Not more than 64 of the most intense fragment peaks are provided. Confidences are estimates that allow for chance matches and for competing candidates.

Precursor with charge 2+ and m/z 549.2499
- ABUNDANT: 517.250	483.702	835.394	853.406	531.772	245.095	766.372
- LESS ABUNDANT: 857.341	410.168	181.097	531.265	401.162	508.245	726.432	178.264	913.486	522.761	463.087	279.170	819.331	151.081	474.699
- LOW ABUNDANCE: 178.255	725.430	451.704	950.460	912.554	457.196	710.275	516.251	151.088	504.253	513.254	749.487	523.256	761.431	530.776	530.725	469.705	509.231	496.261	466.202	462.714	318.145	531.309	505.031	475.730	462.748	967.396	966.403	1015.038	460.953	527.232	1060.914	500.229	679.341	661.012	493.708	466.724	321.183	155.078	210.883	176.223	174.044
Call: M[Oxidation]PSSREDFL 0.99
Modifications: oxidation on M1
Intensity explained: 54%
Bonds covered: 6 of 8
Organism: Homo sapiens
Measured neutral mass: 1096.485 Da
Order not shown by the fragments: R5-D7
Peak annotations:
y2 279.170
y5 679.341
y6 766.372
y7 853.406
y8 950.460
y8++ 475.730
b2 245.095
b7 819.331
b7++ 410.168
b8 966.403
b8++ 483.702
y7-H2O 835.394
y8-H2O++ 466.724
b2-CH4SO 181.097
b7-H2O++ 401.162
b8-H2O++ 474.699
p-CH4SO++ 517.250

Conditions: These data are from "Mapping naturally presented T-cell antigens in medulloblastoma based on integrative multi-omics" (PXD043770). Source species: Homo sapiens. Which protease was used? None; the peptides were measured undigested. Mass spectrometer: Orbitrap Fusion Lumos. Fragmentation method: CID.